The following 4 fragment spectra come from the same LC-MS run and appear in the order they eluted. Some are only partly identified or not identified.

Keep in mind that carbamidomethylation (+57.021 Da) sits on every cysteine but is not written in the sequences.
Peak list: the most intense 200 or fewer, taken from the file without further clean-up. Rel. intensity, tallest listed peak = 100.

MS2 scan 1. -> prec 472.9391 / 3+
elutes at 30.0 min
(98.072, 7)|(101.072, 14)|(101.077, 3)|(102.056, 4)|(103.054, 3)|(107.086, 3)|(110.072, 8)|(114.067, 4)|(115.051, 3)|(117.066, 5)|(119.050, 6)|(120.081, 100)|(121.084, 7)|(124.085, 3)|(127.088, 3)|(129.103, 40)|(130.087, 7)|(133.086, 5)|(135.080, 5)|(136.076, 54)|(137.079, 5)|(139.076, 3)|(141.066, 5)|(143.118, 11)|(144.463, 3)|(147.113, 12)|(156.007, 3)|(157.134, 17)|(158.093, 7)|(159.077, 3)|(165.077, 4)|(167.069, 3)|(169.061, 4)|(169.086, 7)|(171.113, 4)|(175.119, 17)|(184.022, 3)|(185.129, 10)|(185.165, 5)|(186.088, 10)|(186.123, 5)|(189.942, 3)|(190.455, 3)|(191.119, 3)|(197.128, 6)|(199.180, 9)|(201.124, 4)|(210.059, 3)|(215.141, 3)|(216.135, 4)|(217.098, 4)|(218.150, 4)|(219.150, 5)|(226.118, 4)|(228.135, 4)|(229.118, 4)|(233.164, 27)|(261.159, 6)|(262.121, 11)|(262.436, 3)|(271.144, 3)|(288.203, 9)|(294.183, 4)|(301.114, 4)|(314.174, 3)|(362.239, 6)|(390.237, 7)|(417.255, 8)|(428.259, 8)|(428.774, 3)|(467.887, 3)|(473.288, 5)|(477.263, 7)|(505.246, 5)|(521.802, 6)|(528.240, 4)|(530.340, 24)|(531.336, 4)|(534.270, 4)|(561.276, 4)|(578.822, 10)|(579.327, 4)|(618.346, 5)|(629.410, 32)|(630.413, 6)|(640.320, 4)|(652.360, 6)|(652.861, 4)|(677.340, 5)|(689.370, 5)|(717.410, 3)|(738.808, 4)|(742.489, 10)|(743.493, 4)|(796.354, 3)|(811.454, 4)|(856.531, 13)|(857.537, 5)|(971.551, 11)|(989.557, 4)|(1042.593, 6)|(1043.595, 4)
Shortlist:
#1 IFNADNIVLNKR | secure
Elemental formula: C63H105N19O18
Matched intensity: 40%
Source protein: Mannitol-specific phosphotransferase enzyme IIA component (ANACAC_02724, B0MGK6)
Stretches of unproven order: N10-K11
Fragment annotation: 175.119 is y1, 417.255 is y3, 530.340 is y4, 629.410 is y5, 742.489 is y6, 856.531 is y7, 428.774 is y7²⁺, 971.551 is y8, 1042.593 is y9, 521.802 is y9²⁺, 578.822 is y10²⁺, 652.360 is y11²⁺, 261.159 is b2, 561.276 is b5, 158.093 is y1-NH3, 233.164 is a2, 301.114 is int(NAD), 120.081 is imm(F), 121.084 is imm(F) iso1, 579.327 is y10²⁺ iso1, 630.413 is y5 iso1, 652.861 is y11²⁺ iso1, 743.493 is y6 iso1, 857.537 is y7 iso1, 1043.595 is y9 iso1

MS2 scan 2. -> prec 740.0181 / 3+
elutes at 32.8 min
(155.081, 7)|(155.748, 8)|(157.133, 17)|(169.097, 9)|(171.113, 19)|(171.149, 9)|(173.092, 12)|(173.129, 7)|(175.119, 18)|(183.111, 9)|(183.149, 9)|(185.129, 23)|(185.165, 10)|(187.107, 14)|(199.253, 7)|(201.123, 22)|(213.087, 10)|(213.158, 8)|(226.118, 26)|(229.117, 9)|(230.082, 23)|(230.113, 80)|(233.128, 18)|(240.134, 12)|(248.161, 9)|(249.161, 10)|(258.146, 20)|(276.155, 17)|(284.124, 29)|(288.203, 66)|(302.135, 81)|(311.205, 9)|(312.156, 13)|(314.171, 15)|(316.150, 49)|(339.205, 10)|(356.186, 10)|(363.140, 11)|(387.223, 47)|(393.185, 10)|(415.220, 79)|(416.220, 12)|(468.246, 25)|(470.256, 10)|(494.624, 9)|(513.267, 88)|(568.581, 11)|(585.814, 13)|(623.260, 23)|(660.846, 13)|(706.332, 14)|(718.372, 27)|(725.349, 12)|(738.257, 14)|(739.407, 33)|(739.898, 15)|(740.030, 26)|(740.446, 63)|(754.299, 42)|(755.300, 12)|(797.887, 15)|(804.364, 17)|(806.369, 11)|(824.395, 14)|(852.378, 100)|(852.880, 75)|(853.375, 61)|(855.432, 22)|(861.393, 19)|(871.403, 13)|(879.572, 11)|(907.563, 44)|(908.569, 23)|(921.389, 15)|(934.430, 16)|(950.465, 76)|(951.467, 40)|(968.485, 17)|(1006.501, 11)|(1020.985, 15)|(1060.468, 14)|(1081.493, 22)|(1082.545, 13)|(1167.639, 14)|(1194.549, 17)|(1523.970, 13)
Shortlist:
#1 ISEMVEYM[Oxidation]HNLHSEVDIR | uncertain
#2 ISEM[Oxidation]VEYMHNLHSEVDIR | outside chance
The site of the modification is ambiguous.
Source protein: Glycolate oxidase, subunit GlcD (ANACAC_01353, B0MCR1)
Fragment annotation, taking the likeliest candidate: 175.119 is y1, 288.203 is y2, 718.372 is y6, 855.432 is y7, 201.123 is b2, 852.378 is b7, 183.111 is b2-H2O, 312.156 is b3-H2O, 173.129 is a2, 853.375 is b7 iso1

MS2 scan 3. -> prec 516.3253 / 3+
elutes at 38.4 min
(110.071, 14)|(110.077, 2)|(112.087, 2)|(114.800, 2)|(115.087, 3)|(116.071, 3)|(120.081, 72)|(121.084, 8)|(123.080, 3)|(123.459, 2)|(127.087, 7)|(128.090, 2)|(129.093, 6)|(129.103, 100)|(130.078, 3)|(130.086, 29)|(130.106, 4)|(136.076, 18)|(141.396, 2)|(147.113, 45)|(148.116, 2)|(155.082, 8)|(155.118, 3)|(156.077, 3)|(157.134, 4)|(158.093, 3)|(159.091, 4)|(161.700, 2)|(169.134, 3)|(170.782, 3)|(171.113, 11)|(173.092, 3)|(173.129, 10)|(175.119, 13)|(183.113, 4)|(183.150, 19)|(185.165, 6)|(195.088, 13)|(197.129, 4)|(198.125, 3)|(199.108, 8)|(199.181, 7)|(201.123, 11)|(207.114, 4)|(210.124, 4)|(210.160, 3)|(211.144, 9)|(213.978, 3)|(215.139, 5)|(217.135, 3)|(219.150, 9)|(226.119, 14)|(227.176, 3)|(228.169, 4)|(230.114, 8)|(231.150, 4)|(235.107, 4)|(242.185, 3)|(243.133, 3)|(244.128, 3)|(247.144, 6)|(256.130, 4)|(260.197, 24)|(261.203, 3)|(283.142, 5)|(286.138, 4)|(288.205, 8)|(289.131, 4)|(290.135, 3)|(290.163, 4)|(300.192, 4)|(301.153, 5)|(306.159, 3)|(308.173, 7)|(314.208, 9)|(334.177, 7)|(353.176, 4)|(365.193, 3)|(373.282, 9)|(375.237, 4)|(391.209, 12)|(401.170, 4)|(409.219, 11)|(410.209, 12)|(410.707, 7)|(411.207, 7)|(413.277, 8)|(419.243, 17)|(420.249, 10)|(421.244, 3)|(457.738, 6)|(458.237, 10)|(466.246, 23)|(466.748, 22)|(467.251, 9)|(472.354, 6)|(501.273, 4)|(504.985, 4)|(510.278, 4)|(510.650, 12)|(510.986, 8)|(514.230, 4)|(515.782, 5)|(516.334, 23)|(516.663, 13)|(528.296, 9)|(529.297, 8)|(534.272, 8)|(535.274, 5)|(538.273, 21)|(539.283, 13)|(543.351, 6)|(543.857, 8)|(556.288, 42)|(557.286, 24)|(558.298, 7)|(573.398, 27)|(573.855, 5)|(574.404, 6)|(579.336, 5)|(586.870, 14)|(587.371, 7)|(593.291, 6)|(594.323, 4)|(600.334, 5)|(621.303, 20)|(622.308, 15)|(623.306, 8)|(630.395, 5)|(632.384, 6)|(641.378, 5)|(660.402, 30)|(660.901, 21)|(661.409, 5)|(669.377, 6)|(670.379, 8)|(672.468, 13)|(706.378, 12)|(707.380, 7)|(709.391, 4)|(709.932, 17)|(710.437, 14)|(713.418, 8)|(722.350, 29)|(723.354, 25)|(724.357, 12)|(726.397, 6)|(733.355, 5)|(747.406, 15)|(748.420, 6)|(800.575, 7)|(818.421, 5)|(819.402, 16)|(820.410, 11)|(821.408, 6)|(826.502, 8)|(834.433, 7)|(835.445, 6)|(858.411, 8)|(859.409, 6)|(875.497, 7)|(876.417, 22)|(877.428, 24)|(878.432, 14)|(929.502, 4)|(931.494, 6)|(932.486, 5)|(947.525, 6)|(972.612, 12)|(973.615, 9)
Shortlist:
#1 KVFSIGDKVTVLIK | secure
Elemental formula: C73H127N17O19
Matched intensity: 37%
Source protein: 4-hydroxy-3-methylbut-2-enyl diphosphate reductase (ispH, B0MJ43)
Stretches of unproven order: none
Fragment annotation: 147.113 is y1, 260.197 is y2, 373.282 is y3, 472.354 is y4, 573.398 is y5, 672.468 is y6, 800.575 is y7, 972.612 is y9, 543.351 is y10²⁺, 586.870 is y11²⁺, 660.402 is y12²⁺, 709.932 is y13²⁺, 228.169 is b2, 375.237 is b3, 632.384 is b6, 747.406 is b7, 875.497 is b8, 129.103 is y1-H2O, 130.086 is y1-NH3, 242.185 is y2-H2O, 210.160 is b2-H2O, 211.144 is b2-NH3, 579.336 is b11-NH3²⁺, 510.650 is parent-NH3³⁺, 286.138 is int(IGD), 300.192 is int(VTV), 301.153 is int(GDK), 314.208 is int(TVL), 334.177 is int(VFS), 413.277 is int(VTVL), 120.081 is imm(F), 121.084 is imm(F) iso1, 130.106 is y1-H2O iso1, 148.116 is y1 iso1, 261.203 is y2 iso1, 510.986 is parent-NH3³⁺ iso1, 543.857 is y10²⁺ iso1, 574.404 is y5 iso1, 587.371 is y11²⁺ iso1, 660.901 is y12²⁺ iso1, 710.437 is y13²⁺ iso1, 973.615 is y9 iso1
Likely also present: HGITFIGPTSDIMR, charge 3, m/z 515.60; its peaks: 175.119 is y1, 195.088 is b2, 306.159 is y2, 308.173 is b3, 409.219 is b4, 419.243 is y3, 534.272 is y4, 556.288 is b5, 621.303 is y5, 669.377 is b6, 722.350 is y6, 726.397 is b7, 819.402 is y7

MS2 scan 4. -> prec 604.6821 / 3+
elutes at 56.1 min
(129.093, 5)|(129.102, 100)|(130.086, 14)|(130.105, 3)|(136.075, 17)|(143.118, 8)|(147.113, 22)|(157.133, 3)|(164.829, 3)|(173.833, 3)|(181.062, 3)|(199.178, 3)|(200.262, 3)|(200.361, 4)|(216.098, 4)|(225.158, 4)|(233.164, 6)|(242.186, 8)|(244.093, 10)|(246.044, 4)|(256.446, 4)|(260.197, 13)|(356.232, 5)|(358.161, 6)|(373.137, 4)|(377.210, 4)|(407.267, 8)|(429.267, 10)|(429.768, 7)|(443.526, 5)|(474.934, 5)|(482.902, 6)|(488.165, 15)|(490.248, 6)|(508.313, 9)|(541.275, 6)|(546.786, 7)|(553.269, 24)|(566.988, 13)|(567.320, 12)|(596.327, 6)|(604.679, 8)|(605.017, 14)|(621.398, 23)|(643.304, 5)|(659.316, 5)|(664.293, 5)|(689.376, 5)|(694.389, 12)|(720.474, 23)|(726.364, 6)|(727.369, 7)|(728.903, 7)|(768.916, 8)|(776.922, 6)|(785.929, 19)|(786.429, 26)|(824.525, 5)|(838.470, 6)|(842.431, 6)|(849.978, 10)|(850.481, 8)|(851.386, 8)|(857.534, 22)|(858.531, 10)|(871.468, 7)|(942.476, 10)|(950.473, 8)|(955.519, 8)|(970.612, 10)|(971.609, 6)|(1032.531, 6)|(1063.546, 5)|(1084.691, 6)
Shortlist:
#1 IKNEEDILHVLTFLK | secure
Elemental formula: C84H138N20O24
Matched intensity: 67%
Source protein: Tagatose-6-phosphate kinase (pfkB, B0MEG3)
Stretches of unproven order: E4-I7
Fragment annotation: 147.113 is y1, 260.197 is y2, 407.267 is y3, 508.313 is y4, 621.398 is y5, 720.474 is y6, 857.534 is y7, 429.267 is y7²⁺, 970.612 is y8, 728.903 is y12²⁺, 785.929 is y13²⁺, 849.978 is y14²⁺, 566.988 is y14³⁺, 242.186 is b2, 356.232 is b3, 842.431 is b7, 955.519 is b8, 546.786 is b9²⁺, 596.327 is b10²⁺, 776.922 is b13²⁺, 129.102 is y1-H2O, 130.086 is y1-NH3, 225.158 is b2-NH3, 694.389 is b12-H2O²⁺, 604.679 is parent³⁺, 358.161 is int(EDI), 373.137 is int(NEE), 488.165 is int(NEED), 130.105 is y1-H2O iso1, 429.768 is y7²⁺ iso1, 567.320 is y14³⁺ iso1, 605.017 is parent³⁺ iso1, 786.429 is y13²⁺ iso1, 850.481 is y14²⁺ iso1, 858.531 is y7 iso1, 971.609 is y8 iso1

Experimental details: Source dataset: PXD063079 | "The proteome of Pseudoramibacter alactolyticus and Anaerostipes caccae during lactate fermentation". The study's record names Anaerostipes caccae and Pseudoramibacter alactolyticus. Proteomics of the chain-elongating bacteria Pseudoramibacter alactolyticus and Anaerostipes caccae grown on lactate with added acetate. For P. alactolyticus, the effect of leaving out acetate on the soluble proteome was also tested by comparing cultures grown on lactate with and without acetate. Sample conditions: material: cells; time: mid-exponential phase. Protease: trypsin. Acquired on Q Exactive with HCD.